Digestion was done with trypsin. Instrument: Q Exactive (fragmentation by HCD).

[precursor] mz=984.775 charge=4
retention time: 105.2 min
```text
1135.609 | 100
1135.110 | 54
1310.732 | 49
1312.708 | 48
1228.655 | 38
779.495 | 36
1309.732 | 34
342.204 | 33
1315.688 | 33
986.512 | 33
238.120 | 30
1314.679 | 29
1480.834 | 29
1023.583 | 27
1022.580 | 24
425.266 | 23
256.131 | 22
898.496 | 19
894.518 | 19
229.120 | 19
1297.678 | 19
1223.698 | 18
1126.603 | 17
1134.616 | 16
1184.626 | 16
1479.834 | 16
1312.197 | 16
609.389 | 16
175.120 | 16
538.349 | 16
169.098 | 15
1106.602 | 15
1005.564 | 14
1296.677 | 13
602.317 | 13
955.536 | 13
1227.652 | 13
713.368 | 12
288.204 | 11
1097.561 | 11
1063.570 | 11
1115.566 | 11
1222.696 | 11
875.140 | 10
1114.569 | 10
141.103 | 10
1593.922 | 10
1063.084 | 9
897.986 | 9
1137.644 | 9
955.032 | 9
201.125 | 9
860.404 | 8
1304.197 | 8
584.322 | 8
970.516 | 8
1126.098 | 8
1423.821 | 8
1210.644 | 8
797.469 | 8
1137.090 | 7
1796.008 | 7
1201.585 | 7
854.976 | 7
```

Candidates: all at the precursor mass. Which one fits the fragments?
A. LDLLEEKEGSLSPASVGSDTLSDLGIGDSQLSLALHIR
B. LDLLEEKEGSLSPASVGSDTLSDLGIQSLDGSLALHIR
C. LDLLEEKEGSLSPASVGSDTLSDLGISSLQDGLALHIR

Option C. The matched b and y ions number 17 for A, 17 for B and 19 for C.

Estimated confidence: very strong
Fragment ions:
175.120	y1
201.125	a2
229.120	b2
238.120	SPA-H2O internal
256.131	SPA internal
288.204	y2
342.204	b3
425.266	y3
538.349	y4
609.389	y5
713.368	b6
779.495	y7
894.518	y8
897.986	y17^2+
970.516	b8
1005.564	y9-NH3
1022.580	y9
1023.583	y9 iso1
1114.569	b10
1115.566	b10 iso1
1126.098	y22-NH3^2+
1126.603	y22-NH3^2+ iso1
1222.696	y11
1227.652	b11
1296.677	b12-H2O
1297.678	b12-H2O iso1
1309.732	y12
1310.732	y12 iso1
1314.679	b12
1315.688	b12 iso1
1479.834	y14